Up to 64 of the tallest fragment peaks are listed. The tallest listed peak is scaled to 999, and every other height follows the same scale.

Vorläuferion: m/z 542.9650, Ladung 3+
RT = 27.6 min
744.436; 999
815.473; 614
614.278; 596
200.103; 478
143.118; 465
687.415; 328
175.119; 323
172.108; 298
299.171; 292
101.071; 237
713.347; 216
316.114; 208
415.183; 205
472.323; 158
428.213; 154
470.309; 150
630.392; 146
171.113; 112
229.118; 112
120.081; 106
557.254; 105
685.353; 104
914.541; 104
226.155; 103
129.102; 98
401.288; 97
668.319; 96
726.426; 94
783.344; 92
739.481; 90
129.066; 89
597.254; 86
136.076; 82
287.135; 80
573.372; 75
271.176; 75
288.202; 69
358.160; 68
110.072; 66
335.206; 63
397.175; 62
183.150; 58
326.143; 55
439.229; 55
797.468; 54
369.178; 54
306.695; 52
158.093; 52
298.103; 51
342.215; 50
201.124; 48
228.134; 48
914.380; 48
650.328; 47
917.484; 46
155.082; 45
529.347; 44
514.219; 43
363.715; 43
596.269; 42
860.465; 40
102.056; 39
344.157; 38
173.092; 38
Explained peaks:
175.119: y1 +R
288.202: y2 +I
401.288: y3 +L
472.323: y4 +A
573.372: y5 +T
630.392: y6 +G
687.415: y7 +G
744.436: y8 +G
815.473: y9 +A
914.541: y10 +V
129.066: b1 +[Carbamidomethyl]-A
200.103: b2 +A
299.171: b3 +V
428.213: b4 +E
557.254: b5 +E
614.278: b6 +G
713.347: b7 +V
158.093: y1-NH3
306.695: y6-H2O 2+
335.206: y7-H2O 2+
726.426: y8-H2O
363.715: y8-H2O 2+
797.468: y9-H2O
596.269: b6-H2O
101.071: a1
172.108: a2
271.176: a3
685.353: a7
143.118: internal-AV-CO
155.082: internal-TA-H2O
171.113: internal-AV
173.092: internal-TA
201.124: internal-VE-CO
228.134: internal-VAG
229.118: internal-VE
287.135: internal-GGTA
298.103: internal-EEG-H2O
316.114: internal-EEG
358.160: internal-VEE
415.183: internal-VEEG
102.056: imm(E)
Peptide: [Carbamidomethyl]-AAVEEGVVAGGGTALIR (90%)
PTMs: carbamidomethylation on the N-terminus
Precursor error: -0.3 ppm
Share of listed intensity explained: 82%
Stretches of unproven order: none

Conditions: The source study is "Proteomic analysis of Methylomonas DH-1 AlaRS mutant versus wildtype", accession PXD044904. The analysed material came from Methylomonas sp. Sample details: strain: DH-1; material: cells; medium: nitrate mineral salts medium with 20% methane. The protein sample was treated with trypsin for digestion. The peptide ions were fragmented by HCD; the mass spectrometer was Q Exactive Plus.